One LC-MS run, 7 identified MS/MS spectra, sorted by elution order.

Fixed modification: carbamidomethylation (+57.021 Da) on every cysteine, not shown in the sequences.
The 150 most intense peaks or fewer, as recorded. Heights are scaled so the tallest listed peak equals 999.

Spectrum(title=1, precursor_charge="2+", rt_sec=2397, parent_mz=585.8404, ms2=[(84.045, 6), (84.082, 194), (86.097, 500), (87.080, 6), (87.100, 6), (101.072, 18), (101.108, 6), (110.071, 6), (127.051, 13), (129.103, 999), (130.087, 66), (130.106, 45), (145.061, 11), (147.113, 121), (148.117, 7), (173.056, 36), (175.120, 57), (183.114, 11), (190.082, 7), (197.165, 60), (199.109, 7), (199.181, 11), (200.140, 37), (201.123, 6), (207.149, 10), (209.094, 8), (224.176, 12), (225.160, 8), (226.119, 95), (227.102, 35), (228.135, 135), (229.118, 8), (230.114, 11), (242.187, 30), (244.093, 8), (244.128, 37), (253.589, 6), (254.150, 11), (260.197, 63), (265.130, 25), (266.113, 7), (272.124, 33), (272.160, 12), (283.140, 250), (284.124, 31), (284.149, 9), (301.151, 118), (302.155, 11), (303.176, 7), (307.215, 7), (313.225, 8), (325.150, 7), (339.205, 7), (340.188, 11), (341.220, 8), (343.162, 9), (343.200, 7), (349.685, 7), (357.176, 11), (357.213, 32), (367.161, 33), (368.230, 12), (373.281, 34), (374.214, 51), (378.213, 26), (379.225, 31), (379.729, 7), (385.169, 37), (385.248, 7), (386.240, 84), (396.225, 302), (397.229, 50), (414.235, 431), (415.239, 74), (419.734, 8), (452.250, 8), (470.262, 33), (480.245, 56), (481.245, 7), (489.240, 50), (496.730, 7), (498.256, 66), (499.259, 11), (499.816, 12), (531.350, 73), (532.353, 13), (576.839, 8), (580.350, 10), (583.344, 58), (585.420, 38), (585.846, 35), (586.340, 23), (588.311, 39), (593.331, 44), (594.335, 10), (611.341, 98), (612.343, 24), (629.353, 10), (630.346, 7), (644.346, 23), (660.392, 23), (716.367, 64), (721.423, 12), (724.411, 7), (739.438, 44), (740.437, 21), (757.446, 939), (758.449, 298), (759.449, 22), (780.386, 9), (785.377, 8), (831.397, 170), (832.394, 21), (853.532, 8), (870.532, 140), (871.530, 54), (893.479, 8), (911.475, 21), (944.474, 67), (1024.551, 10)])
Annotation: 84.045: Imm-E-H2O | 84.082: Imm-K-NH3 | 86.097: Imm-L/I | 87.100: Imm-L/I M+1 | 101.108: Imm-K | 129.103: y1-H2O+ | 130.087: y1-NH3+ | 130.106: y1-H2O+ M+1 | 145.061: a2+ | 147.113: y1+ | 148.117: y1+ M+1 | 173.056: b2+ | 199.109: internal PE-CO | 209.094: internal PE-H2O | 227.102: internal PE | 242.187: y2-H2O+ | 244.128: internal DK | 254.150: internal GTL-H2O | 260.197: y2+ | 272.160: internal GTL | 283.140: b3-H2O+ | 284.124: b3-NH3+ | 301.151: b3+ | 302.155: b3+ M+1 | 340.188: internal LPE | 357.213: internal DKL | 373.281: y3+ | 379.225: y7++ | 379.729: y7++ M+1 | 385.169: internal PEGT | 386.240: a4+ | 396.225: b4-H2O+ | 397.229: b4-H2O+ M+1 | 414.235: b4+ | 415.239: b4+ M+1 | 498.256: internal PEGTL | 499.259: internal PEGTL M+1 | 499.816: y9++ | 531.350: y5+ | 532.353: y5+ M+1 | 576.839: precursor-H2O++ | 611.341: internal PEGTLL | 612.343: internal PEGTLL M+1 | 660.392: y6+ | 739.438: y7-H2O+ | 740.437: y7-H2O+ M+1 | 757.446: y7+ | 758.449: y7+ M+1 | 759.449: y7+ M+2 | 780.386: b8-H2O+ | 870.532: y8+ | 871.530: y8+ M+1 | 893.479: b9-H2O+ | 911.475: b9+
Proposed peptide: GDKLPEGTLLK (99%)
Modified residues: none
Monoisotopic mass: 1169.6656 Da
Looks chimeric with: GGIIDQVDAQR, charge 2, m/z 586.31; its peaks: 175.120: y1+ | 228.135: b3+ | 303.176: y2+ | 341.220: b4+ | 374.214: y3+ | 489.240: y4+ | 588.311: y5+ | 716.367: y6+ | 831.397: y7+ | 944.474: y8+

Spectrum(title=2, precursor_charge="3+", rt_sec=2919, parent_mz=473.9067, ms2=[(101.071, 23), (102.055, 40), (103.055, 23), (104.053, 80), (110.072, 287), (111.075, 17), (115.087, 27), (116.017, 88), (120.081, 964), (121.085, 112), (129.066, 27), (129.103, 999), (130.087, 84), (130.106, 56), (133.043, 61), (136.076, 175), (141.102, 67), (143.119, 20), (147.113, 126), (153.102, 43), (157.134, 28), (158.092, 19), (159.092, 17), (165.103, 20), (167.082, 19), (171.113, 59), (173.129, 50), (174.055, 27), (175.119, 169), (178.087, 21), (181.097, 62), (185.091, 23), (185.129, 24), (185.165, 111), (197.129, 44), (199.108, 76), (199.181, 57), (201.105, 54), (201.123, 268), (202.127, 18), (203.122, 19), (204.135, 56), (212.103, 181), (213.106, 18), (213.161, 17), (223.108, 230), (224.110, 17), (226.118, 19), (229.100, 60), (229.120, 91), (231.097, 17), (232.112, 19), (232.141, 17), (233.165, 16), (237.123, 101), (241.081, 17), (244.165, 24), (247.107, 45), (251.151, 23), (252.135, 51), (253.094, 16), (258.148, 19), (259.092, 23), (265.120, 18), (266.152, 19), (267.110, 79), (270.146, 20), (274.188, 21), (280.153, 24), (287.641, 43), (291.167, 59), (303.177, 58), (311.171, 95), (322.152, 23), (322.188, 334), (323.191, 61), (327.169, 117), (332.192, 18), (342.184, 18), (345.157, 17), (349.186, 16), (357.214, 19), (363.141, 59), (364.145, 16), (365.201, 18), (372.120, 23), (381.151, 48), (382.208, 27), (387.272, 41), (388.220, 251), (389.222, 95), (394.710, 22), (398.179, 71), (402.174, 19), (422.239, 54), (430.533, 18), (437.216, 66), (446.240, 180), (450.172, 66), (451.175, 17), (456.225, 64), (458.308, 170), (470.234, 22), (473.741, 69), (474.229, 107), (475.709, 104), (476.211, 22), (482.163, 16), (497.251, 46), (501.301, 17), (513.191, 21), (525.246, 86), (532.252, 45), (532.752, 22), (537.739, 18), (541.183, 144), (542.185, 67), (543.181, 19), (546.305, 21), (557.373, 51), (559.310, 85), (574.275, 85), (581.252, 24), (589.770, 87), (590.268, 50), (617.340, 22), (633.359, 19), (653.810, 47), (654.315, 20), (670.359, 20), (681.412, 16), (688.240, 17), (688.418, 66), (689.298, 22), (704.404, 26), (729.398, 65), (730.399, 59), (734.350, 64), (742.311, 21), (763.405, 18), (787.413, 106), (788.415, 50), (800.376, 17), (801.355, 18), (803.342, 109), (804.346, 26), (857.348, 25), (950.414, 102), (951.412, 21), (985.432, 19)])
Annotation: 110.072: Imm-H | 111.075: Imm-H M+1 | 120.081: Imm-F | 121.085: Imm-F M+1 | 158.092: y1-NH3+ | 175.119: y1+ | 287.641: y4++ | 322.188: y2+ | 323.191: y2+ M+1 | 345.157: y5++ | 357.214: b3+ | 402.174: y6++ | 437.216: y3+ | 475.709: y7++ | 476.211: y7++ M+1 | 482.163: internal NDHD | 532.252: y8++ | 532.752: y8++ M+1 | 574.275: y4+ | 581.252: y9-NH3++ | 589.770: y9++ | 590.268: y9++ M+1 | 653.810: y10++ | 654.315: y10++ M+1 | 689.298: y5+ | 803.342: y6+ | 804.346: y6+ M+1 | 950.414: y7+ | 951.412: y7+ M+1
Proposed peptide: LKDLFNDHDFR (99%)
Modified residues: none
Monoisotopic mass: 1418.6943 Da

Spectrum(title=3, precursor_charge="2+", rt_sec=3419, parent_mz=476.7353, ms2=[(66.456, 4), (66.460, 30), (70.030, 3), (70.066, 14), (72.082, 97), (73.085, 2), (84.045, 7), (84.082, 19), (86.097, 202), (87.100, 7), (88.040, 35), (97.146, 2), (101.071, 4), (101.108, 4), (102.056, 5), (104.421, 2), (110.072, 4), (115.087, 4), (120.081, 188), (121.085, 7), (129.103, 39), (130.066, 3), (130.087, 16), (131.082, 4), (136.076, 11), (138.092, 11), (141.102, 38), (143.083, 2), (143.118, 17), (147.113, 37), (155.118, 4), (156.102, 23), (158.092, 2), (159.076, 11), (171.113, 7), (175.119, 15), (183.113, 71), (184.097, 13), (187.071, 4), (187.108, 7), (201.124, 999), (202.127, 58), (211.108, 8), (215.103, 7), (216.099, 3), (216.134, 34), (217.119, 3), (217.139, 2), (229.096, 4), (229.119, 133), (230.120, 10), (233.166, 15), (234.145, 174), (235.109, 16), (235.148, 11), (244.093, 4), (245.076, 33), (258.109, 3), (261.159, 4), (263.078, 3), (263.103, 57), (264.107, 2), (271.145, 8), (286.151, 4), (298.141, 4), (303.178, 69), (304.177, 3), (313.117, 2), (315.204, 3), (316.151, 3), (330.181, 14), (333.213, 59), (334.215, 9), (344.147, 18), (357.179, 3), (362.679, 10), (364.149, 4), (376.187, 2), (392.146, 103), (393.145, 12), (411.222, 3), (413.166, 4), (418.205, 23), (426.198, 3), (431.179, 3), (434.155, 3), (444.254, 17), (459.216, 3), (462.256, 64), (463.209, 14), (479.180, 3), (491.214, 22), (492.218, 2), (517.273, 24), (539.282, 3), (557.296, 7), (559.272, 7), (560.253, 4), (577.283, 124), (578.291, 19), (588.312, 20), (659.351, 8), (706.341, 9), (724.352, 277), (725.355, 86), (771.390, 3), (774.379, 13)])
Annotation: 72.082: Imm-V | 73.085: Imm-V M+1 | 84.045: Imm-E-H2O | 84.082: Imm-K-NH3 | 86.097: Imm-L/I | 87.100: Imm-L/I M+1 | 88.040: a1+ | 101.108: Imm-K | 102.056: Imm-E | 120.081: Imm-F | 121.085: Imm-F M+1 | 129.103: y1-H2O+ | 130.087: y1-NH3+ | 147.113: y1+ | 187.108: internal VS | 201.124: a2+ | 202.127: a2+ M+1 | 211.108: b2-H2O+ | 216.134: y2-H2O+ | 217.119: y2-NH3+ | 217.139: y2-H2O+ M+1 | 229.119: b2+ | 230.120: b2+ M+1 | 233.166: internal LF-CO | 234.145: y2+ | 235.109: internal FD-CO | 235.148: y2+ M+1 | 245.076: internal DE | 261.159: internal LF | 263.103: internal FD | 264.107: internal FD M+1 | 298.141: internal EVS-H2O | 315.204: y3-H2O+ | 316.151: internal EVS | 333.213: y3+ | 334.215: y3+ M+1 | 344.147: internal DEV | 362.679: y6++ | 376.187: b3+ | 392.146: internal FDE | 431.179: internal DEVS | 462.256: y4+ | 491.214: b4+ | 492.218: b4+ M+1 | 559.272: y5-H2O+ | 560.253: y5-NH3+ | 577.283: y5+ | 578.291: y5+ M+1 | 706.341: y6-H2O+ | 724.352: y6+ | 725.355: y6+ M+1
Proposed peptide: DLFDEVSK (99%)
Modified residues: none
Monoisotopic mass: 951.4549 Da

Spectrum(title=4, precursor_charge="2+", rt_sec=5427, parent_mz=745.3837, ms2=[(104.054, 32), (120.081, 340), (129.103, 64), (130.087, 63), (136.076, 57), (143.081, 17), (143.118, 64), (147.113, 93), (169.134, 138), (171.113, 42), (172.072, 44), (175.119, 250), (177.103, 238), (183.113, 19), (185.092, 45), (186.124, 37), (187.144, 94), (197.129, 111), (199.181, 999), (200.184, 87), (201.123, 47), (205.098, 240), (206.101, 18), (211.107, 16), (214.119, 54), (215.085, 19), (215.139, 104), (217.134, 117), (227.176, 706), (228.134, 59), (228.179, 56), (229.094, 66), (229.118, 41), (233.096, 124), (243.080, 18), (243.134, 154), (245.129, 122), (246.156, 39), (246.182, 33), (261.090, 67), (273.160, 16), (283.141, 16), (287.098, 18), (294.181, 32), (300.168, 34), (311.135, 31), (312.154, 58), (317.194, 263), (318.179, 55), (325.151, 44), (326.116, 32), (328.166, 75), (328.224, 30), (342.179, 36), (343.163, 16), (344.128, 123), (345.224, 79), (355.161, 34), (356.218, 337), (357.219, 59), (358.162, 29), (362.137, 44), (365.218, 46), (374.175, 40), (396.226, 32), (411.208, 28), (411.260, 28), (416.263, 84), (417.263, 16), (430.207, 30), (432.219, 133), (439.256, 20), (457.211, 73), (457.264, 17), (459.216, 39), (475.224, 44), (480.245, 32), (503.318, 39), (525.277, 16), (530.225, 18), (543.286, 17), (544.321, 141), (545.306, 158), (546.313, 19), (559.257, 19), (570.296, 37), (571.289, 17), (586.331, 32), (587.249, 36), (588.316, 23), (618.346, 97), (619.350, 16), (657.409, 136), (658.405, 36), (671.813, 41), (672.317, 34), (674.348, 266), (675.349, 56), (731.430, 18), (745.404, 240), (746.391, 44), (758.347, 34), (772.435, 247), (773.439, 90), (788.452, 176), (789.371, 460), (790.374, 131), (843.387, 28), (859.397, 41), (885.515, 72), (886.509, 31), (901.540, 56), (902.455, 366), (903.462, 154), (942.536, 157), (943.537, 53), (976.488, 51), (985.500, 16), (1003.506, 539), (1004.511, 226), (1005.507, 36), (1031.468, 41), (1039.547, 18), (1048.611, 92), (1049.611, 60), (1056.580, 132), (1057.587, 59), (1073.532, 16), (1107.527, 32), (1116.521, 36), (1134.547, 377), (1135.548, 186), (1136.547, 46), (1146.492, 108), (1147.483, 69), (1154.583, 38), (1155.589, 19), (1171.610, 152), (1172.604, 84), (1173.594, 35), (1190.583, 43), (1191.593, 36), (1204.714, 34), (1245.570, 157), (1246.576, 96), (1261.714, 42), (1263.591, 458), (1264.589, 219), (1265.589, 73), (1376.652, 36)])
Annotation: 104.054: Imm-M | 143.081: internal AA | 175.119: y1+ | 187.144: internal TL-CO | 197.129: internal TL-H2O | 199.181: a2+ | 200.184: a2+ M+1 | 201.123: internal LD-CO | 215.085: internal MT-H2O | 215.139: internal TL | 227.176: b2+ | 228.179: b2+ M+1 | 229.118: internal LD | 233.096: internal MT | 243.080: internal EM-H2O | 243.134: internal LE | 246.156: y2+ | 261.090: internal EM | 300.168: y3-NH3+ | 317.194: y3+ | 328.224: a3+ | 344.128: internal EMT-H2O | 356.218: b3+ | 357.219: b3+ M+1 | 358.162: internal LDE | 362.137: internal EMT | 374.175: internal LEM | 432.219: y4+ | 475.224: internal LEMT | 545.306: y5+ | 546.313: y5+ M+1 | 570.296: b5-H2O+ | 674.348: y6+ | 675.349: y6+ M+1 | 789.371: y7+ | 790.374: y7+ M+1 | 902.455: y8+ | 903.462: y8+ M+1 | 985.500: y9-H2O+ | 1003.506: y9+ | 1004.511: y9+ M+1 | 1005.507: y9+ M+2 | 1134.547: y10+ | 1135.548: y10+ M+1 | 1136.547: y10+ M+2 | 1245.570: y11-H2O+ | 1246.576: y11-H2O+ M+1 | 1263.591: y11+ | 1264.589: y11+ M+1 | 1265.589: y11+ M+2
Proposed peptide: LLEMTLDELDAAR (99%)
Modified residues: none
Monoisotopic mass: 1488.7494 Da
Looks chimeric with: GFLDNGLDIQAGIR, charge 2, m/z 744.89; its peaks: 205.098: b2+ | 318.179: b3+ | 345.224: y3+ | 416.263: y4+ | 544.321: y5+ | 657.409: y6+ | 772.435: y7+ | 885.515: y8+ | 942.536: y9+ | 1056.580: y10+ | 1073.532: b10+ | 1171.610: y11+

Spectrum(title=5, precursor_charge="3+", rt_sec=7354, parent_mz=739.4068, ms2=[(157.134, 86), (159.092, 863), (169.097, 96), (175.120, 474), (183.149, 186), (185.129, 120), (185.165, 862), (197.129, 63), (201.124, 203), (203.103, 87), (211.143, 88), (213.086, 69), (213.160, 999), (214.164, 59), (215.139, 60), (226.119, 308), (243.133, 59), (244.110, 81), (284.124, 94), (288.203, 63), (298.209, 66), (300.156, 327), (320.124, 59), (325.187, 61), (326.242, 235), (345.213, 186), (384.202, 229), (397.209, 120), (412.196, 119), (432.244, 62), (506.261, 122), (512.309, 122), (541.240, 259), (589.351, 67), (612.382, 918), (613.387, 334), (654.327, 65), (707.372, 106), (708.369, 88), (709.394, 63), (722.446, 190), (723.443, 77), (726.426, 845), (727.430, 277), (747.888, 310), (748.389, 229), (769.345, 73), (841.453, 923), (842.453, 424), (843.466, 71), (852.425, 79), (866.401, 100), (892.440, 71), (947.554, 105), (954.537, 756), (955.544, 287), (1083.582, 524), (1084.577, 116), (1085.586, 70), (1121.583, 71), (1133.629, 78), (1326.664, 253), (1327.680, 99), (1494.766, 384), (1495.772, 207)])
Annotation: 157.134: internal IA-CO | 159.092: Imm-W | 169.097: internal PA | 175.120: y1+ | 183.149: internal PL-CO | 185.129: internal IA | 185.165: a2+ | 211.143: internal PL | 213.086: internal DP | 213.160: b2+ | 214.164: b2+ M+1 | 215.139: internal EI-CO | 226.119: internal PAG | 243.133: internal EI | 244.110: internal GW | 284.124: internal ADP | 288.203: y2+ | 300.156: internal IAD | 325.187: internal PNL | 326.242: b3+ | 397.209: internal IADP | 412.196: internal PAGW | 512.309: b5+ | 541.240: internal PAGWE | 612.382: y5+ | 613.387: y5+ M+1 | 654.327: internal PAGWEI | 709.394: y6-NH3+ | 722.446: b7+ | 726.426: y6+ | 727.430: y6+ M+1 | 747.888: y13++ | 748.389: y13++ M+1 | 841.453: y7+ | 842.453: y7+ M+1 | 947.554: b10+ | 954.537: y8+ | 955.544: y8+ M+1 | 1083.582: y9+ | 1084.577: y9+ M+1 | 1085.586: y9+ M+2 | 1133.629: b11+ | 1326.664: y11+ | 1494.766: y13+ | 1495.772: y13+ M+1
Proposed peptide: LVIADPLPAGWEIDNPNLLR (99%)
Modified residues: none
Monoisotopic mass: 2215.2001 Da

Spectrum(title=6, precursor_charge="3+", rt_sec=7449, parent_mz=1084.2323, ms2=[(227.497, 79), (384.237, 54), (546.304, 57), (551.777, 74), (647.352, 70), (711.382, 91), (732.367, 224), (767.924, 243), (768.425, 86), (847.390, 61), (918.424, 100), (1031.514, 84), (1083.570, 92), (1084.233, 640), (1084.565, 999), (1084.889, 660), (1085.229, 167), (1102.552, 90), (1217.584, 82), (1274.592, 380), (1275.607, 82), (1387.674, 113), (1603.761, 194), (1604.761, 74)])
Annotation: 384.237: b3+ | 546.304: y4+ | 551.777: y10++ | 647.352: b12++ | 711.382: b13++ | 732.367: y6+ | 767.924: b14++ | 768.425: b14++ M+1 | 847.390: y7+ | 918.424: y8+ | 1031.514: y9+ | 1084.233: precursor+++ | 1084.565: precursor+++ M+1 | 1102.552: y10+ | 1217.584: y11+ | 1274.592: y12+ | 1387.674: y13+ | 1603.761: y15+ | 1604.761: y15+ M+1
Proposed peptide: LNRPEALNALNSQLLSELGDALADADRNEK (90%)
Modified residues: none
Monoisotopic mass: 3249.6589 Da

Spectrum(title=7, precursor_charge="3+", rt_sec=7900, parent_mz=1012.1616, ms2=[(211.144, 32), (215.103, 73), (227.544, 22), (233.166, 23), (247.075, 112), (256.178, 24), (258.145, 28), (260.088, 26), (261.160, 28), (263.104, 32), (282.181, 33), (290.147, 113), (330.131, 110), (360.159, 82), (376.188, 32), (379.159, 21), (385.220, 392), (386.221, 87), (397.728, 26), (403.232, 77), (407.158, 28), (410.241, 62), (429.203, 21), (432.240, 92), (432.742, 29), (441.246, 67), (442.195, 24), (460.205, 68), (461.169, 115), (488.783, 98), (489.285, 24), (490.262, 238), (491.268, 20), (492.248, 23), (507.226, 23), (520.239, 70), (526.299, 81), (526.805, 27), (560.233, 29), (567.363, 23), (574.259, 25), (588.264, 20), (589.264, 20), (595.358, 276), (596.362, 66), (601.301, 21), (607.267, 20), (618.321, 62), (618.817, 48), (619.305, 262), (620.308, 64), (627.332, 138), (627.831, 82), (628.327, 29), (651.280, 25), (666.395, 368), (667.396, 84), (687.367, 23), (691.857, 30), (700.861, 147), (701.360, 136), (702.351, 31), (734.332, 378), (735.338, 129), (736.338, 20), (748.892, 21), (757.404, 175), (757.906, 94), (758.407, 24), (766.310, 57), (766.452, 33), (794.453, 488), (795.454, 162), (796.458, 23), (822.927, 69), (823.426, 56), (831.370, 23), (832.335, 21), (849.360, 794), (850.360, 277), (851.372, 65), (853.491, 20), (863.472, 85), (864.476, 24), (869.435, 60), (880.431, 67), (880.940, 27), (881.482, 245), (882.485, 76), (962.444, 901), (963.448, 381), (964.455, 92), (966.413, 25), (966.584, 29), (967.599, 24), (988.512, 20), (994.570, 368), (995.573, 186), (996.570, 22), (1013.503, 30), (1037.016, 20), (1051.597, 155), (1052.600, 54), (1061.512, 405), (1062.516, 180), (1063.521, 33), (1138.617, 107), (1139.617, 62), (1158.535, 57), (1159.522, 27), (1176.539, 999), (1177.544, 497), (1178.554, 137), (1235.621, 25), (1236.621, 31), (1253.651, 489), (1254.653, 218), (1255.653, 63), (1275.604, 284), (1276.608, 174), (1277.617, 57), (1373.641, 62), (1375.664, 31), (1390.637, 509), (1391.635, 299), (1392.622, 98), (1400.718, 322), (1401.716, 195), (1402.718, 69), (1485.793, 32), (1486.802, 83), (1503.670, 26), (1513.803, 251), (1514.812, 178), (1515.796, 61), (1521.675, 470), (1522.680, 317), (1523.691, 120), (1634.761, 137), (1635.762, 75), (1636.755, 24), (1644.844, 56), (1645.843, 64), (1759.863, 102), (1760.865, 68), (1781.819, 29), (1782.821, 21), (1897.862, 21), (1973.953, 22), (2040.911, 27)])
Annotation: 211.144: internal PL | 215.103: internal DV | 233.166: internal FL-CO | 247.075: internal MD | 256.178: b2+ | 258.145: internal SLG | 260.088: internal GSD | 261.160: internal FL | 263.104: internal DF | 282.181: internal PLA | 290.147: y2+ | 330.131: internal DVD | 360.159: internal LMD | 376.188: internal DFL | 385.220: b3+ | 386.221: b3+ M+1 | 397.728: b7++ | 403.232: y3+ | 407.158: internal GSDF | 410.241: internal PLAQ | 432.240: b8-H2O++ | 432.742: b8-H2O++ M+1 | 441.246: b8++ | 461.169: internal MDVD | 488.783: b9-H2O++ | 489.285: b9-H2O++ M+1 | 490.262: y4+ | 491.268: y4+ M+1 | 507.226: internal DFLM | 526.299: b10++ | 526.805: b10++ M+1 | 567.363: a5+ | 595.358: b5+ | 596.362: b5+ M+1 | 601.301: y5-H2O+ | 618.321: b12-H2O++ | 619.305: y5+ | 620.308: y5+ M+1 | 627.332: b12++ | 627.831: b12++ M+1 | 628.327: b12++ M+2 | 666.395: b6+ | 667.396: b6+ M+1 | 691.857: b13-H2O++ | 700.861: b13++ | 701.360: b13++ M+1 | 734.332: y6+ | 735.338: y6+ M+1 | 736.338: y6+ M+2 | 748.892: b14-NH3++ | 757.404: b14++ | 757.906: b14++ M+1 | 758.407: b14++ M+2 | 794.453: b7+ | 795.454: b7+ M+1 | 796.458: b7+ M+2 | 822.927: b15++ | 823.426: b15++ M+1 | 832.335: y7-NH3+ | 849.360: y7+ | 850.360: y7+ M+1 | 853.491: a8+ | 863.472: b8-H2O+ | 864.476: b8-H2O+ M+1 | 880.431: b16++ | 880.940: b16++ M+1 | 881.482: b8+ | 882.485: b8+ M+1 | 962.444: y8+ | 963.448: y8+ M+1 | 964.455: y8+ M+2 | 994.570: b9+ | 995.573: b9+ M+1 | 996.570: b9+ M+2 | 1037.016: b19++ | 1051.597: b10+ | 1052.600: b10+ M+1 | 1061.512: y9+ | 1062.516: y9+ M+1 | 1063.521: y9+ M+2 | 1138.617: b11+ | 1139.617: b11+ M+1 | 1158.535: y10-H2O+ | 1159.522: y10-NH3+ | 1176.539: y10+ | 1177.544: y10+ M+1 | 1178.554: y10+ M+2 | 1236.621: b12-NH3+ | 1253.651: b12+ | 1254.653: b12+ M+1 | 1255.653: b12+ M+2 | 1275.604: y11+ | 1276.608: y11+ M+1 | 1277.617: y11+ M+2 | 1390.637: y12+ | 1391.635: y12+ M+1 | 1400.718: b13+ | 1401.716: b13+ M+1 | 1402.718: b13+ M+2 | 1503.670: y13-H2O+ | 1513.803: b14+ | 1514.812: b14+ M+1 | 1521.675: y13+ | 1522.680: y13+ M+1 | 1523.691: y13+ M+2 | 1634.761: y14+ | 1635.762: y14+ M+1 | 1636.755: y14+ M+2 | 1644.844: b15+ | 1645.843: b15+ M+1 | 1759.863: b16+ | 1760.865: b16+ M+1 | 1781.819: y15+ | 1782.821: y15+ M+1 | 1973.953: b18+ | 2040.911: y18+
Proposed peptide: RVEPLAQSLGSDFLMDVDVLDDESLDR (99%)
Modified residues: none
Monoisotopic mass: 3033.4601 Da

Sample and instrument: The sample was prepared from Paracoccus denitrificans PD1222. Sample conditions: strain: PD1222; material: cells; time: mid-exponential phase; extract: SDS lysate, tryptic peptides (SP3). The peptides come from proteins digested with trypsin. The peptides were measured on Q Exactive.